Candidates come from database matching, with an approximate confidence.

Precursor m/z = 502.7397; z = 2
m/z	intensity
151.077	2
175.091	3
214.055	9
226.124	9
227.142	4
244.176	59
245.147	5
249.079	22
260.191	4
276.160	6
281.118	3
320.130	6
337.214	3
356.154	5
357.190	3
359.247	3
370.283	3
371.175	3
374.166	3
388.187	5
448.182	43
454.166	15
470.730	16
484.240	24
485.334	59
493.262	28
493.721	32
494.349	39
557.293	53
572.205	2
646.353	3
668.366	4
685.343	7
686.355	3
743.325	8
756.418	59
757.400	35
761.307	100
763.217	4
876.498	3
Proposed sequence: TM[Oxidation]AQPTDPK (very strong, 99%)
Formula: C41H69N11O16S
Error: +0.4 ppm
Share of listed intensity explained: 37%
Cleavages seen: 3 of 8
Peaks accounted for:
m/z 227.14: y2-NH3
m/z 320.13: b3
m/z 448.18: b4
m/z 493.72: prec-H2O²⁺
m/z 557.29: y5
m/z 685.34: y6
m/z 686.36: y6 13C
m/z 743.33: b7-H2O
m/z 761.31: b7

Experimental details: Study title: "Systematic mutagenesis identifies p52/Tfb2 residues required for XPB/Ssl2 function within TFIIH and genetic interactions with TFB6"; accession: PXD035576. The sample is from Saccharomyces cerevisiae. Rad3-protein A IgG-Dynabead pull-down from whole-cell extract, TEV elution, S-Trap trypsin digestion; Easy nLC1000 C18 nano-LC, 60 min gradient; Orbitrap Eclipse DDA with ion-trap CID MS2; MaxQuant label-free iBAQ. Recorded for this sample: material: Rad3-protein A immunoprecipitate (TFIIH) from whole-cell extract; medium: CSM minus leucine; extract: IgG pull-down, TEV elution, trypsin digest. Digestion protease: trypsin. Source instrument: Orbitrap Eclipse. Fragment m/z values are singly charged equivalents where a charge could be assigned, and as recorded otherwise.